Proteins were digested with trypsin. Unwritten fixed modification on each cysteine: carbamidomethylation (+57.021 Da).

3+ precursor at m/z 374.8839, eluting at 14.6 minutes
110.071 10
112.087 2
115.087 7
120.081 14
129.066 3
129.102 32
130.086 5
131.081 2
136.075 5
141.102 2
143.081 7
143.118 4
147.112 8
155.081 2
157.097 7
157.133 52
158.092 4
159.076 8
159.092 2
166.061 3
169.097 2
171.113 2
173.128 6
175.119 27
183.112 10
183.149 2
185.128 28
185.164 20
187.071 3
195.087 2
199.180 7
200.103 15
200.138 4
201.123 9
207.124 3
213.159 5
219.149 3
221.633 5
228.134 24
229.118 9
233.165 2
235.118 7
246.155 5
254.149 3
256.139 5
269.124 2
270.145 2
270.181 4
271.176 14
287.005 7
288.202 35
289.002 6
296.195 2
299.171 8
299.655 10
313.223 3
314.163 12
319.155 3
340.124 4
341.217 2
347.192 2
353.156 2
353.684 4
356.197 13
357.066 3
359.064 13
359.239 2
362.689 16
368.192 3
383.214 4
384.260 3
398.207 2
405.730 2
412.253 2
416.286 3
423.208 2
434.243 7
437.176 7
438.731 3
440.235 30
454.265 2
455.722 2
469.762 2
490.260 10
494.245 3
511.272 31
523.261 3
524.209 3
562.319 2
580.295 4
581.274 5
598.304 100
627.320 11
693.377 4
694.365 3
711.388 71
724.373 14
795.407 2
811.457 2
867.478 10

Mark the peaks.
{"y1 +R": 175.119, "y2 +A": 246.155, "y3 +H": 383.214, "y4 +G": 440.235, "y5 +A": 511.272, "y5++": 256.139, "y6 +S": 598.304, "y6++": 299.655, "y7 +L": 711.388, "y7++": 356.197, "y8++ +V": 405.730, "y9 +G": 867.478, "y9++": 434.243, "y10++ +A": 469.762, "b2 +LA": 185.128, "b5 +AGV": 412.253, "y1-NH3": 158.092, "y4-NH3": 423.208, "y5-NH3": 494.245, "y6-H2O": 580.295, "y6-NH3": 581.274, "y7-H2O": 693.377, "y7-NH3": 694.365, "y7-H2O++": 347.192, "a2": 157.133, "a5": 384.260, "AA-CO internal": 115.087, "AG internal": 129.066, "GV-CO internal": 129.102, "SA-CO internal": 131.081, "AA internal": 143.081, "GV internal": 157.097, "SA internal": 159.076, "LS-CO internal": 173.128, "LS-H2O internal": 183.112, "VL-CO internal": 185.164, "GH internal": 195.087, "AAG internal": 200.103, "LS internal": 201.123, "VL internal": 213.159, "AGV internal": 228.134, "GVL internal": 270.181, "AAGV internal": 299.171, "AGVL internal": 341.217, "SAGH internal": 353.156, "imm(H)": 110.071, "imm(R-NH3)": 112.087}

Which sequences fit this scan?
{"LAAGVLSAGHAR": "confident"}

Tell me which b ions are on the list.
b2 and b5.

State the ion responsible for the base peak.
m/z: 598.304 | Ion: y6 | Description: the last 6 residues (SAGHAR), charge 1+

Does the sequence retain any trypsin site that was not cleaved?
None present.